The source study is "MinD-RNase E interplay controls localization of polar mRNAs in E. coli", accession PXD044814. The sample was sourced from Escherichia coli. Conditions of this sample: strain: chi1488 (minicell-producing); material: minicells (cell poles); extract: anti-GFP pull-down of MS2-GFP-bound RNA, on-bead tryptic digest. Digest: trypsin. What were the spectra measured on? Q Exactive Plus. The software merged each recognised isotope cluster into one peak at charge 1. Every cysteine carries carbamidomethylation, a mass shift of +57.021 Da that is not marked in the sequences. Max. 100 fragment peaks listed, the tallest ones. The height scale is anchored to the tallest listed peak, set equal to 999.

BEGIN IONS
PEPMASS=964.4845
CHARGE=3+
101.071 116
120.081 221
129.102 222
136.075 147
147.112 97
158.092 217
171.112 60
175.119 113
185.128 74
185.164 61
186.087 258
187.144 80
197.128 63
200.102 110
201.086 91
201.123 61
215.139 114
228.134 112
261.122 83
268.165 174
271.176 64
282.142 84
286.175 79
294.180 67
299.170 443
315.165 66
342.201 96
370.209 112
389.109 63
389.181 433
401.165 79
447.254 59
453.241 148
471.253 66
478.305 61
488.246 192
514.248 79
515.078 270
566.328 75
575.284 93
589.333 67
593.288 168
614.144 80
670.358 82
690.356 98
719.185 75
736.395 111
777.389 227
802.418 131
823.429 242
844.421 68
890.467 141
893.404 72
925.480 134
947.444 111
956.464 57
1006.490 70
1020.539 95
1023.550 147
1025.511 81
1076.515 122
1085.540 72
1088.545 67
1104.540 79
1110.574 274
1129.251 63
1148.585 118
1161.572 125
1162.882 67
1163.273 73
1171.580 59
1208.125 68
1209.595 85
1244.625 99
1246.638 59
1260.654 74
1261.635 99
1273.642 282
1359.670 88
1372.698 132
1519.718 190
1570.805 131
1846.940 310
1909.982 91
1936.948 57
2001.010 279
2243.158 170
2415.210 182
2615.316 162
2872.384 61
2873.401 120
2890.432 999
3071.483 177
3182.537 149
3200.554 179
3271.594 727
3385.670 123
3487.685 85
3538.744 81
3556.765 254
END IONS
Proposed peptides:
- EAAEILAKDYGVGSDVYSVTSFTELAR (firm, 98%)
Mass error: +2.8 ppm
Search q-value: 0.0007
Precursor neutral mass: 2890.432 Da
Assignments: 175.119 [y1] | 589.333 [y5] | 736.395 [y6] | 823.429 [y7] | 1023.550 [y9] | 1110.574 [y10] | 1273.642 [y11] | 1372.698 [y12] | 201.086 [b2] | 401.165 [b4] | 514.248 [b5] | 471.253 [b9^2] | 1104.540 [b10] | 1161.572 [b11] | 1260.654 [b12] | 1519.718 [b15] | 158.092 [y1-NH3] | 1088.545 [y20-H2O^2] | 315.165 [AKD internal] | 120.081 [immonium F] | 136.075 [immonium Y]